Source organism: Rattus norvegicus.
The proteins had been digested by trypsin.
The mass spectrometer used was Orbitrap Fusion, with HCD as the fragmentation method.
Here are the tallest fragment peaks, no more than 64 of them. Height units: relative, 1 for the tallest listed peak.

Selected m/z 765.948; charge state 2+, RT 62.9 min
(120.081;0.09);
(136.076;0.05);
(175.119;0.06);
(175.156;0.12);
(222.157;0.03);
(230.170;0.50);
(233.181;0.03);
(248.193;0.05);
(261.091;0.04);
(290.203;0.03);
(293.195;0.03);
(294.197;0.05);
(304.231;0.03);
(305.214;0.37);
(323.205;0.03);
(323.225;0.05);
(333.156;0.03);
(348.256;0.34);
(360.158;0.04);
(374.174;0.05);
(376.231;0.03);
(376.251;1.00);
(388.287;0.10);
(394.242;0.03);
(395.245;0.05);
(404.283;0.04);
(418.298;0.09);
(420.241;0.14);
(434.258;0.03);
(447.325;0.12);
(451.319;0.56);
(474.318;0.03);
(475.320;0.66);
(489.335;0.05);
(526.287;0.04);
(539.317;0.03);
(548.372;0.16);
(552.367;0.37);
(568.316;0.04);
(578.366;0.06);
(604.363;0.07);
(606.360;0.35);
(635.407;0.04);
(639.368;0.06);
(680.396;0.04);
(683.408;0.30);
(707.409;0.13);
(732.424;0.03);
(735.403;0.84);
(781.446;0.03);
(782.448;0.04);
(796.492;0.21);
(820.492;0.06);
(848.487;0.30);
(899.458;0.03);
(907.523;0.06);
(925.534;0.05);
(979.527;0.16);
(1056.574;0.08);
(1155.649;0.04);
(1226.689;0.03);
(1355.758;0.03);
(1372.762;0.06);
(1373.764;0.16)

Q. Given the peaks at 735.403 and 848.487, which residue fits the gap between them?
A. The separation is 113.084, consistent with leucine or isoleucine (L/I) at residue mass 113.084.

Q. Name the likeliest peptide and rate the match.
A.
1) [TMTpro]-AVMEIMTK[TMTpro] - confident

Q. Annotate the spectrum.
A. {"376.251": "b1", "735.403": "b4", "475.320": "b2", "451.319": "y1", "305.214": "intact tag", "552.367": "y2", "606.360": "b3", "348.256": "a1", "848.487": "b5", "683.408": "y3", "796.492": "y4", "979.527": "b6", "707.409": "a4", "447.325": "a2", "1056.574": "y6", "820.492": "a5", "578.366": "a3", "907.523": "y5-H2O", "925.534": "y5", "374.174": "int MEI", "360.158": "int VME", "261.091": "int ME", "1155.649": "y7"}

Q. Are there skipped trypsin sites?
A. Missed cleavages: none.

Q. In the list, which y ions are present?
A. y1, y2, y3, y4, y5, y6 and y7.